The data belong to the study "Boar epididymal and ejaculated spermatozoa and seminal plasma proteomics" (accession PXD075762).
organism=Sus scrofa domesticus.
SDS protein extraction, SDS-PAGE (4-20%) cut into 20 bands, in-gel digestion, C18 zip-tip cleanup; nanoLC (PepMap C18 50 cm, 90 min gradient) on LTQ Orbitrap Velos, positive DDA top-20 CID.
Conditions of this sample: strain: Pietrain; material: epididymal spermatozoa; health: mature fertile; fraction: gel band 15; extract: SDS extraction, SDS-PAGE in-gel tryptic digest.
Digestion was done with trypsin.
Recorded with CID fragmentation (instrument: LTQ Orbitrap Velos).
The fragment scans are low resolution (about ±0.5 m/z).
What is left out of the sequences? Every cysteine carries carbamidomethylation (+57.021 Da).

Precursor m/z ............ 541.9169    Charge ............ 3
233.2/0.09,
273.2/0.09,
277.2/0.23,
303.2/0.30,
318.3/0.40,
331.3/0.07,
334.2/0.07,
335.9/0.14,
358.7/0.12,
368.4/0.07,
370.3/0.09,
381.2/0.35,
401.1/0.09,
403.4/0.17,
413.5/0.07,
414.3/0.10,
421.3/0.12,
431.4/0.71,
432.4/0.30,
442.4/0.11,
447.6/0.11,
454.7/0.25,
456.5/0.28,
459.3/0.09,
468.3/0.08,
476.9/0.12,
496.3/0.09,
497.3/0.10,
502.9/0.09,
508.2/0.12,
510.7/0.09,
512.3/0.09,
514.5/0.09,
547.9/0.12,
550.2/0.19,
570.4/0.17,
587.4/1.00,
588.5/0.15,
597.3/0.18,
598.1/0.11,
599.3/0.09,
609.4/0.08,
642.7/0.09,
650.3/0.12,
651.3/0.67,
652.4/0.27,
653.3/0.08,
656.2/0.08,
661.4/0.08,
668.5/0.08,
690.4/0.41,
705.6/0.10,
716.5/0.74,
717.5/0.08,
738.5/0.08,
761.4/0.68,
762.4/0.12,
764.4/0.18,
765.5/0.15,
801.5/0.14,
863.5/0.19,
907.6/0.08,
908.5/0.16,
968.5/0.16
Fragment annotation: 303.2 y(2) +QR; 431.4 y(3) +Q; 587.4 y(5) +GV; 716.5 y(6) +E; 358.7 y(6)(2+); 863.5 y(7) +F; 668.5 y(12)(2+); 459.3 b(4); 690.4 b(6) +AC; 761.4 b(7) +A; 381.2 b(7)(2+); 908.5 b(8) +F; 454.7 b(8)(2+); 597.3 b(11)(2+) +EGV; 661.4 b(12)(2+) +Q; 414.3 y(3)-17; 570.4 y(5)-17; 512.3 b(5)-18 or y(4)-18; 547.9 y(9)(2+) or b(10)(2+); 588.5 y(5) iso1; 717.5 y(6) iso1; 762.4 b(7) iso1
Leading candidate: QCVAACAFEGVQQR, confident
Elemental formula: C66H106N22O22S2; Precursor error: -0.3 ppm; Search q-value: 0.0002; Protein: Lymphocyte antigen 6 family member K (LY6K, A0A4X1UTL0); Order not fixed by the main ion series: Q1-C2, V3-A4, A5-C6, G10-V11, Q13-R14